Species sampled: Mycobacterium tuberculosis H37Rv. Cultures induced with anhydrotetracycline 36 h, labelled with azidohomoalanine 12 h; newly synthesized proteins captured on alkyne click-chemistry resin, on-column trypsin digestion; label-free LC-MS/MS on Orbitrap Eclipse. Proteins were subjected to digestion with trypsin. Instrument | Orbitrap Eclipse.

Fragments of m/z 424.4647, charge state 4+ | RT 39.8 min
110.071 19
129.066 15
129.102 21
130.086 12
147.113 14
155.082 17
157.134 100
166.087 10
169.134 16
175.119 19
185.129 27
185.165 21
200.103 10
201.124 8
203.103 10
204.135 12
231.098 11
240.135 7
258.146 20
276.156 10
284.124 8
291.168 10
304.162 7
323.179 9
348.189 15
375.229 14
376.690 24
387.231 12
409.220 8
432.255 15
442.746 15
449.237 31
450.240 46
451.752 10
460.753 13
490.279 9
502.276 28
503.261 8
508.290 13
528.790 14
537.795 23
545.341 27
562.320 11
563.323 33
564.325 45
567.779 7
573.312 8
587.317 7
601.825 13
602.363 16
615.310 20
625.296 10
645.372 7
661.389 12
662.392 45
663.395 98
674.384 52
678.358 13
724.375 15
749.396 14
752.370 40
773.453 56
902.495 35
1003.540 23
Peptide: REESLHPVGEDAVEK
Confidence: 99%
Modified residues: none | Monoisotopic mass: 1693.8271 Da | Precursor error: +1.5 ppm | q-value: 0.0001 | Species: Mycobacterium tuberculosis | Measured neutral mass: 1693.830 Da | Stretches of unproven order: R1-L5, P7-G9
Marked peaks:
y1	147.11
y2	276.16
y3	375.23
b5	615.31
b6	752.37
b6++	376.69
b9++	503.26
b10++	567.78
b11++	625.30
y1-H2O	129.10
y1-NH3	130.09
y2-H2O	258.15
a5	587.32
a6	724.38
H immonium	110.07
Apparently also in the isolation window: AGAATEVELKER [z=3] - b2 129.07, y1 175.12, b3 200.10, y2 304.16, y3 432.26, y4 545.34, y5 674.38, y6 773.45, y7 902.50, y8 1003.54